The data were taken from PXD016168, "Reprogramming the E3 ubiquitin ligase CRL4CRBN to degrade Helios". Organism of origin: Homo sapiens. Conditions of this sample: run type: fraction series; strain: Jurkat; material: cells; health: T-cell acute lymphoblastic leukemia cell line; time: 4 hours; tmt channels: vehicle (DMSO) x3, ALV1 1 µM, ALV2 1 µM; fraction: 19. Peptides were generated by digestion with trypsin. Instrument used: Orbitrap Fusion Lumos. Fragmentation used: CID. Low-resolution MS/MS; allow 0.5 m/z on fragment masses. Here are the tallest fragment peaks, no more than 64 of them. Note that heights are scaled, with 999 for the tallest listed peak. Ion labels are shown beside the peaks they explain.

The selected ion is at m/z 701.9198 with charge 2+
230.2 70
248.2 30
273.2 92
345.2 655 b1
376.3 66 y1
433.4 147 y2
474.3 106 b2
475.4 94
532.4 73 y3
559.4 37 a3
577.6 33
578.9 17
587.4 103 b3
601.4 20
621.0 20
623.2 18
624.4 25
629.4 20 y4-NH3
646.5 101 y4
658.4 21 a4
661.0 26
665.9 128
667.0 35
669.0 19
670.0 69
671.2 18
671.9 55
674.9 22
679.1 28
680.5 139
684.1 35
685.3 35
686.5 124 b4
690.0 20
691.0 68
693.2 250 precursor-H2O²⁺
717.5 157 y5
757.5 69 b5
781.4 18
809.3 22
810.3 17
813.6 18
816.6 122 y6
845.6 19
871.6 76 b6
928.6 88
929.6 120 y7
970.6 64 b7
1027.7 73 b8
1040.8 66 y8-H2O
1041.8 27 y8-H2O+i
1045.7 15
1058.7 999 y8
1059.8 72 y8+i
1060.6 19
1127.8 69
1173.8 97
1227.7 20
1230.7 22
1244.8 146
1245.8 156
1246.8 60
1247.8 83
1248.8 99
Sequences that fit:
1. [+229.1629]-N[+0.9840]EIVANVGK[+229.1629] (secure, 99%)
Mods: a TMT 6/10/11-plex tag on the N-terminus, deamidation on N1 and a TMT 6/10/11-plex tag on K9 | Elemental formula: C56[13C]8H109N13[15N]2O19 | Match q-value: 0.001 | From protein: Leucine-rich repeat flightless-interacting protein 1 (LRRFIP1, Q32MZ4) | Residues: 306-314 | Order taken from the database: none